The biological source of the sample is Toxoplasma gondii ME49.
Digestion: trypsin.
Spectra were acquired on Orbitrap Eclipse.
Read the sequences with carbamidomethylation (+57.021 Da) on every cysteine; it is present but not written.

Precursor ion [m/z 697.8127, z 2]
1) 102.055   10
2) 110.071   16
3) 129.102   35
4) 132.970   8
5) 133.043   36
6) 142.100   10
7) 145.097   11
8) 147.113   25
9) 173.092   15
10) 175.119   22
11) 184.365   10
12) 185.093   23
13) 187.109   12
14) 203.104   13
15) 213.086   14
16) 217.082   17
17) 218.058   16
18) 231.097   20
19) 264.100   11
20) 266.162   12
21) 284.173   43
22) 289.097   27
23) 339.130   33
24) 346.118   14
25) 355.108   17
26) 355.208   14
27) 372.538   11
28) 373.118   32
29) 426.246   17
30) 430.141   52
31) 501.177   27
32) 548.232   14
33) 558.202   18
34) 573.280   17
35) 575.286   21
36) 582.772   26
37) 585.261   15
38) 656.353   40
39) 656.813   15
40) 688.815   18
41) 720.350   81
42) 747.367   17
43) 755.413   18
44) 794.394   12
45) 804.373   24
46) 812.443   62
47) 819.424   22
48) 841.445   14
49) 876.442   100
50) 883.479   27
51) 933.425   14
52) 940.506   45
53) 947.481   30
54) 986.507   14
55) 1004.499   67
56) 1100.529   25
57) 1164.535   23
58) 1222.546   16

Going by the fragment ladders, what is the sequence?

For the precursor at m/z 697.8127 in charge state 2+, the neutral mass is 1393.611 Da.

y series | from C-terminus | start H2O + H+ (19.018):
y1 147.113: +128.095 = K
y2 284.173: +137.060 = H
y3 355.208: +71.035 = A
y4 426.246: +71.038 = A
y5 573.280: +147.034 = M(+15.99)
y6 720.350: +147.070 = F
y7 819.424: +99.074 = V
y8 876.442: +57.018 = G
y9 947.481: +71.039 = A
y10 1004.499: +57.018 = G
y11 1164.535: +160.036 = C(+57.02)
Remaining mass between the last y ion and MH+: 230.08 = possibly E + T (order not shown)

Combined: [230.08]CGAGVFM(+15.99)AAHK. These steps give only the mass of each gap.

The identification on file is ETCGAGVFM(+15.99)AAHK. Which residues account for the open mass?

Gap 230.08 -> ET (230.090)
Total: 1393.612 Da calculated, 1393.611 Da from the precursor.

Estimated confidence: 0.99
Fragment ions: y8 876.442; y6 720.350; y10 1004.499; y8-CH4SO 812.443; b4-H2O 430.141; y10-CH4SO 940.506; y2 284.173; y6-CH4SO 656.353; imm. C(cam) 133.043; y1-H2O 129.102; b3-H2O 373.118; y9 947.481; int. CGA 289.097; b5-H2O 501.177; y9-CH4SO 883.479; y11(2+) 582.772; y1 147.113; y11-CH4SO 1100.529; y11 1164.535; y7 819.424; b2 231.097; b6-H2O 558.202; p-H2O(2+) 688.815; y5 573.280; y4 426.246; int. CG 218.058; imm. H 110.071; b2-H2O 213.086; int. CGAG 346.118; y3 355.208; a2 203.104; y2-H2O 266.162; a1 102.055